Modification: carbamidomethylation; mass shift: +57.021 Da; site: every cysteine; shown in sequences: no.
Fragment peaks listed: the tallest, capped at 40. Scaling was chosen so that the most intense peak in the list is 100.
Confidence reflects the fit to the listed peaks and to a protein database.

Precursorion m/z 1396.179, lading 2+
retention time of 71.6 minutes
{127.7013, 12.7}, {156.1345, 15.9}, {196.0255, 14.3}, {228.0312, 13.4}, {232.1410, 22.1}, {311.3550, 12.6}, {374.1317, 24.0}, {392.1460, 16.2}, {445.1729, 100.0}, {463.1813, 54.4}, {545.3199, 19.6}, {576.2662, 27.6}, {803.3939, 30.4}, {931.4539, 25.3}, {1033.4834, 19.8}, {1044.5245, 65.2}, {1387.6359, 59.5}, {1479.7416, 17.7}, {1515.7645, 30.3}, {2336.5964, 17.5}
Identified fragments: 545.3199 y4+; 803.3939 y6+ +EE; 931.4539 y7+ +Q; 1044.5245 y8+ +L; 1515.7645 y12+; 392.1460 b3+ +[+42.0106]-DFS; 463.1813 b4+ +A; 576.2662 b5+ +L; 1033.4834 b9+; 374.1317 b3-H2O+; 445.1729 b4-H2O+; 1387.6359 parent-NH3++
First choice: [+42.0106]-DFSALESQLQDTQELLQEENRQK (prob. 0.40)

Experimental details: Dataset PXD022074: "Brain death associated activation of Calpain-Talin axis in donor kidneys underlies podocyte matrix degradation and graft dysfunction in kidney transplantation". The sample derives from Homo sapiens. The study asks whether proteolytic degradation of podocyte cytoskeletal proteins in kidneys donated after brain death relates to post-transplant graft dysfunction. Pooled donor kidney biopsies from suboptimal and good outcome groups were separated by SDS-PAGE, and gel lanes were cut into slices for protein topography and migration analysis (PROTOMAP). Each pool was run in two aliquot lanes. Experimental condition: run type: fraction series; material: kidney cortex biopsy, pooled; fraction: gel slice 05. Digest: trypsin. MS/MS acquired on Q Exactive HF.